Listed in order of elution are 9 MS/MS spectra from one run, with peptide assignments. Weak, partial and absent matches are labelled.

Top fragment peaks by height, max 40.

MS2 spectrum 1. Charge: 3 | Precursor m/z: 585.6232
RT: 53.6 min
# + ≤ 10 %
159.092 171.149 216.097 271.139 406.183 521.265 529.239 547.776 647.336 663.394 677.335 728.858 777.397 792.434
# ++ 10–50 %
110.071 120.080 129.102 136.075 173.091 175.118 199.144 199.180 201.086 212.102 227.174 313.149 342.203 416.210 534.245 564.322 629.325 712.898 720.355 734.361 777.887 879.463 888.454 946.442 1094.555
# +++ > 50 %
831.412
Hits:
#1 AEPNTFSQSEVFNRK picked at isotope +1, 0.99
Modified residues: none
Formula: C76H116N22O26
Monoisotopic mass: 1752.8431 Da
Explained intensity: 27%
Backbone bonds with an ion: 7 of 14
Order taken from the database: A1-E2, N4-F6, S7-Q8, F12-K15
Peak labels: 564.322 is y4; 663.394 is y5; 792.434 is y6; 879.463 is y7; 1094.555 is y9; 547.776 is y9^2; 728.858 is y12^2; 777.397 is y13^2; 201.086 is b2; 129.102 is y1-H2O; 720.355 is y12-NH3^2; 173.091 is a2; 313.149 is PNT internal; 120.080 is imm(F)

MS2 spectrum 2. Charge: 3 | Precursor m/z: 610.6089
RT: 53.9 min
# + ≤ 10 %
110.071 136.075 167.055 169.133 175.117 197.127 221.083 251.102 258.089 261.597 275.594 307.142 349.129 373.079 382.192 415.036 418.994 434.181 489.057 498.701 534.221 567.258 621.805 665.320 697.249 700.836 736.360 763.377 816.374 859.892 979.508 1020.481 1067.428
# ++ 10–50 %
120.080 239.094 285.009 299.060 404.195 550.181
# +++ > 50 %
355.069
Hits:
#1 HC[Carbamidomethyl]DHFLGEAPVYPC[Carbamidomethyl]K, 0.99
Modified residues: carbamidomethylation on C2 and carbamidomethylation on C14
Formula: C81H116N22O23S2
Monoisotopic mass: 1828.8025 Da
Precursor error: +1.3 ppm
Explained intensity: 34%
Backbone bonds with an ion: 9 of 14
Peptide ends: one end was not made by the enzyme
Order taken from the database: H1-H4, P10-V11, C14-K15
Peak labels: 307.142 is y2; 404.195 is y3; 567.258 is y4; 763.377 is y6; 382.192 is y6^2; 1020.481 is y9; 550.181 is b4; 275.594 is b4^2; 697.249 is b5; 349.129 is b5^2; 434.181 is b7^2; 498.701 is b8^2; 1067.428 is b9; 534.221 is b9^2; 700.836 is y12-NH3^2; 110.071 is imm(H); 120.080 is imm(F); 136.075 is imm(Y)

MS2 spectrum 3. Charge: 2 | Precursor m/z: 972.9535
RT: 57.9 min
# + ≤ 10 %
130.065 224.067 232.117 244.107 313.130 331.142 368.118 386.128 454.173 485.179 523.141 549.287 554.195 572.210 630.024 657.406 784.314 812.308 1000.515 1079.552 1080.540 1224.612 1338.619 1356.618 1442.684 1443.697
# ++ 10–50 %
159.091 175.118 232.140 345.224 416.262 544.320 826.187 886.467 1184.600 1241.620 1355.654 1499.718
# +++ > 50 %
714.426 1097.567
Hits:
#1 WGSNGSNGSPNGDGIQAIGR picked at isotope +1, 0.99
Modified residues: none
Formula: C79H122N28O30
Monoisotopic mass: 1942.8882 Da
Explained intensity: 82%
Backbone bonds with an ion: 17 of 19
Order taken from the database: W1-G2, G12-D13
Peak labels: 175.118 is y1; 232.140 is y2; 345.224 is y3; 416.262 is y4; 544.320 is y5; 657.406 is y6; 714.426 is y7; 886.467 is y9; 1000.515 is y10; 1097.567 is y11; 549.287 is y11^2; 1184.600 is y12; 1241.620 is y13; 1355.654 is y14; 1442.684 is y15; 1499.718 is y16; 244.107 is b2; 331.142 is b3; 1079.552 is y11-H2O; 1080.540 is y11-NH3; 313.130 is b3-H2O; 485.179 is b5-NH3; 572.210 is b6-NH3; 159.091 is imm(W); 1443.697 is y15 isotope

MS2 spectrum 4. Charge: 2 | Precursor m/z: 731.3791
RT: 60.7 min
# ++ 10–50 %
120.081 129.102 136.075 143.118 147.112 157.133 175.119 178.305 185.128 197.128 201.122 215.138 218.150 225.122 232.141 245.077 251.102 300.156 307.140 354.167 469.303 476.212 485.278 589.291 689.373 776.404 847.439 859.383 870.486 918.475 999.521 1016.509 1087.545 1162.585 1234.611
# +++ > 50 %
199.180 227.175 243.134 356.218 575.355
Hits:
#1 ALDYESAHPFIAK, 0.90
Modified residues: none
Formula: C68H100N16O20
Monoisotopic mass: 1460.7300 Da
Precursor error: +9.3 ppm
Explained intensity: 30%
Backbone bonds with an ion: 7 of 12
Order taken from the database: A1-L2, S6-H8, P9-I11
Peak labels: 147.112 is y1; 218.150 is y2; 575.355 is y5; 870.486 is y8; 999.521 is y9; 1162.585 is y10; 185.128 is b2; 300.156 is b3; 129.102 is y1-H2O; 201.122 is y2-NH3; 157.133 is a2; 120.081 is imm(F); 136.075 is imm(Y)

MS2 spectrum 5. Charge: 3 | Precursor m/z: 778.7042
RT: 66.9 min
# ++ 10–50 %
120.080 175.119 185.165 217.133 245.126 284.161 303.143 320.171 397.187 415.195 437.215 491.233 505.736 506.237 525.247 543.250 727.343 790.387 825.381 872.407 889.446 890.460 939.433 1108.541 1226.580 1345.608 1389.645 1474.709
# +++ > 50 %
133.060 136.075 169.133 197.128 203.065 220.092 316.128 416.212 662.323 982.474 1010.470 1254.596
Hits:
#1 YRPSSAYNAPFYTTNGGAPVSN, 0.90
Modified residues: none
Formula: C104H148N28O34
Monoisotopic mass: 2333.0713 Da
Precursor error: +8.3 ppm
Explained intensity: 65%
Backbone bonds with an ion: 9 of 21
Peptide ends: one end was not made by the enzyme
Order taken from the database: Y1-R2, P3-A6, P10-F11, Y12-A18, P19-V20
Peak labels: 133.060 is y1; 220.092 is y2; 416.212 is y4; 320.171 is b2; 662.323 is b6; 825.381 is b7; 939.433 is b8; 1010.470 is b9; 505.736 is b9^2; 1254.596 is b11; 203.065 is y2-NH3; 303.143 is b2-NH3; 982.474 is a9; 169.133 is PV-CO internal; 197.128 is PV internal; 217.133 is PF-CO internal; 245.126 is PF internal; 284.161 is PVS internal; 120.080 is imm(F); 136.075 is imm(Y); 506.237 is b9^2 isotope

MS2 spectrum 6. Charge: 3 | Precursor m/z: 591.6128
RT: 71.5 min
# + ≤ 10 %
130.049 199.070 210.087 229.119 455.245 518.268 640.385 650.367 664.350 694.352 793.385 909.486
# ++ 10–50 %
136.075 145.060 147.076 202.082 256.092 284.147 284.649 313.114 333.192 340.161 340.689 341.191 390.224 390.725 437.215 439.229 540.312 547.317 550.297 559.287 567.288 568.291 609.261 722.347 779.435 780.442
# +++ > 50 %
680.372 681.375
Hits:
#1 DLH[Carbamidomethyl]DAIASGNYPEWK, 0.30
#2 something unlisted, 0.70
Peak labels: 333.192 is y2; 559.287 is y4; 229.119 is b2; 609.261 is b5; 722.347 is b6; 793.385 is b7; 694.352 is a6; 136.075 is imm(Y)

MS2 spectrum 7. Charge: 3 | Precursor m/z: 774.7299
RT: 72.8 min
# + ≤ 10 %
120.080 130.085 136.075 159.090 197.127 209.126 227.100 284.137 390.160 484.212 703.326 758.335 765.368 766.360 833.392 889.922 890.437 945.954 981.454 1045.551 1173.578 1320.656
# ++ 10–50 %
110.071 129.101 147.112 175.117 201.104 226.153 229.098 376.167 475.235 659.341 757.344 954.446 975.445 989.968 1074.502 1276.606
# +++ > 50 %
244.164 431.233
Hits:
#1 KPWQITGPC[Carbamidomethyl]AHPEYLEAVPK picked at isotope +1, 0.90
Modified residues: carbamidomethylation on C9
Formula: C107H161N27O29S
Monoisotopic mass: 2320.1674 Da
Explained intensity: 45%
Backbone bonds with an ion: 8 of 19
Order taken from the database: K1-P2, W3-H11, P12-Y14
Peak labels: 147.112 is y1; 244.164 is y2; 1045.551 is y9; 226.153 is b2; 1276.606 is b11; 833.392 is b14^2; 889.922 is b15^2; 954.446 is b16^2; 989.968 is b17^2; 129.101 is y1-H2O; 130.085 is y1-NH3; 209.126 is b2-NH3; 945.954 is b16-NH3^2; 981.454 is b17-NH3^2; 390.160 is PEY internal; 703.326 is PEYLEA internal; 110.071 is imm(H); 136.075 is imm(Y); 159.090 is imm(W)

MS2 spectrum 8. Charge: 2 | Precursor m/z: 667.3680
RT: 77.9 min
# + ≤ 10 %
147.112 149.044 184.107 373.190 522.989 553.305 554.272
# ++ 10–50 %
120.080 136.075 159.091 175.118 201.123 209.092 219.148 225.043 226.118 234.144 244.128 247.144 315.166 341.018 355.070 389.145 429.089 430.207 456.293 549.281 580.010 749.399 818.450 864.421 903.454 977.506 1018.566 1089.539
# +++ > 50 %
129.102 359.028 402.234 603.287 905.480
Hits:
#1 ISNLSSQFPALR picked at isotope +1, 0.99
Modified residues: none
Formula: C59H97N17O18
Monoisotopic mass: 1331.7197 Da
Explained intensity: 18%
Backbone bonds with an ion: 6 of 11
Order taken from the database: I1-S2, S6-F8, P9-L11
Peak labels: 175.118 is y1; 456.293 is y4; 818.450 is y7; 905.480 is y8; 1018.566 is y9; 201.123 is b2; 315.166 is b3; 120.080 is imm(F)

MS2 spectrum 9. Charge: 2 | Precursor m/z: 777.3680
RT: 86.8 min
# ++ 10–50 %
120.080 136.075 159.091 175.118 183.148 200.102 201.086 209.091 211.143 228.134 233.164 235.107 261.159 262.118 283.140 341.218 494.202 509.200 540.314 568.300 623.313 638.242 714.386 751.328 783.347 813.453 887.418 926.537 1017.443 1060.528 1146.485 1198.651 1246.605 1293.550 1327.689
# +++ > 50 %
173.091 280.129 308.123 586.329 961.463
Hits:
#1 [Carbamidomethyl]-SYWVPLIEDSC[Carbamidomethyl]K, 0.65
#2 something unlisted, 0.35
Peak labels: 509.200 is y4; 638.242 is y5; 751.328 is y6; 961.463 is y8; 1060.528 is y9; 1246.605 is y10; 308.123 is b2; 494.202 is b3; 280.129 is a2; 568.300 is PLIED internal; 136.075 is imm(Y); 159.091 is imm(W)

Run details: The biological source of the sample is Arabidopsis thaliana. The sample: genotype: PRR9:PRR9-GFP transgenic; material: seedlings; treatment: blue light 40 µmol m-2 s-1; time: 5 h blue light from ZT0 (ZT5); medium: MS medium with 3% sucrose; extract: GFP-Trap immunoprecipitation of PRR9-GFP, on-bead trypsin digest. The sample was digested using trypsin. Spectra from Orbitrap Fusion Lumos, fragmentation method HCD.